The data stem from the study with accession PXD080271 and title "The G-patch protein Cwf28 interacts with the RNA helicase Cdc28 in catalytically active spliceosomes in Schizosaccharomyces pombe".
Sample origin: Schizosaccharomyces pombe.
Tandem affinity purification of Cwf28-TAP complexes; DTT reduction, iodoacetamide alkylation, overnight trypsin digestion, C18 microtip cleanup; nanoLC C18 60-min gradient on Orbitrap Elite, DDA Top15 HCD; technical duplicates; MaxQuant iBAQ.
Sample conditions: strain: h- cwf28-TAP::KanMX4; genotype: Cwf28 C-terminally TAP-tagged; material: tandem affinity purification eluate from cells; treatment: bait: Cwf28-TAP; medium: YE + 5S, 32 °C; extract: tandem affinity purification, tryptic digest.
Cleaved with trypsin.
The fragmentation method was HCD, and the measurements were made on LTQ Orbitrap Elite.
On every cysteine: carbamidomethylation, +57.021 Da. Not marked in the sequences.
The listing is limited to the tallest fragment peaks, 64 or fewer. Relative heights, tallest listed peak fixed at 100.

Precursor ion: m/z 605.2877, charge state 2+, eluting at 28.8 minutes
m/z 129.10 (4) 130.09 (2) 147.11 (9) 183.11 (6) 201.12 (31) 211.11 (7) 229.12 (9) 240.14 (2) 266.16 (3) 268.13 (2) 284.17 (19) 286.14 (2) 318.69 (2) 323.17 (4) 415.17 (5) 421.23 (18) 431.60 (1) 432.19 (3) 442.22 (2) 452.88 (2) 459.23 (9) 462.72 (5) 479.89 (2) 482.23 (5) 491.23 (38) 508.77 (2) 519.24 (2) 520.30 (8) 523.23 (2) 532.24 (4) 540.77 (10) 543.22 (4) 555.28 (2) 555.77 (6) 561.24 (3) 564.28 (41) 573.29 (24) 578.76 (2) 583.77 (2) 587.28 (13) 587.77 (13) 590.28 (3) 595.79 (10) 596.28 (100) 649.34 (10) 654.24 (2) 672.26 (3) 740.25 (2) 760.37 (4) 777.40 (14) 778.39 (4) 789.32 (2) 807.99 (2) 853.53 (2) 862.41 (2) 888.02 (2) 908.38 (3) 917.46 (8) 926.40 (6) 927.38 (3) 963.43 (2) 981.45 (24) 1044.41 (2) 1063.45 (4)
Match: EVGM[Oxidation]QEVHHK
P(correct): 99%
Elemental formula: C50H80N16O17S; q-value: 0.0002; Protein: Elongator complex protein 3 (elp3, O14023); Organism: Schizosaccharomyces pombe; Precursor neutral mass: 1208.561 Da; Residues the ladder does not order: none
Assigned peaks:
m/z 129.10 (4)(y1-H2O) 130.09 (2)(y1-NH3) 147.11 (9)(y1) 183.11 (6)(none) 201.12 (31)(a2) 211.11 (7)(b2-H2O) 229.12 (9)(b2) 240.14 (2)(none) 266.16 (3)(y2-H2O) 268.13 (2)(b3-H2O) 284.17 (19)(y2) 286.14 (2)(b3) 318.69 (2)(none) 323.17 (4)(none) 415.17 (5)(b4-H2O) 421.23 (18)(y3) 431.60 (1)(none) 432.19 (3)(int. VGM[Oxidation]Q) 442.22 (2)(none) 452.88 (2)(none) 459.23 (9)(y8-CH4SO 2+) 462.72 (5)(y7 2+) 479.89 (2)(none) 482.23 (5)(y8-H2O 2+) 491.23 (38)(y8 2+) 508.77 (2)(y9-CH4SO 2+) 519.24 (2)(none) 520.30 (8)(y4) 523.23 (2)(b9-H2O 2+) 532.24 (4)(b9 2+) 540.77 (10)(y9 2+) 543.22 (4)(b5-H2O) 555.28 (2)(none) 555.77 (6)(none) 561.24 (3)(b5) 564.28 (41)(none) 573.29 (24)(prec-CH4SO 2+) 578.76 (2)(none) 583.77 (2)(none) 587.28 (13)(none) 587.77 (13)(none) 590.28 (3)(none) 595.79 (10)(none) 596.28 (100)(prec-H2O 2+) 649.34 (10)(y5) 654.24 (2)(none) 672.26 (3)(b6-H2O) 740.25 (2)(none) 760.37 (4)(y6-NH3) 777.40 (14)(y6) 778.39 (4)(none) 789.32 (2)(none) 807.99 (2)(none) 853.53 (2)(none) 862.41 (2)(b8-CH4SO) 888.02 (2)(none) 908.38 (3)(b8-H2O) 917.46 (8)(y8-CH4SO) 926.40 (6)(b8) 927.38 (3)(none) 963.43 (2)(y8-H2O) 981.45 (24)(y8) 1044.41 (2)(none) 1063.45 (4)(b9)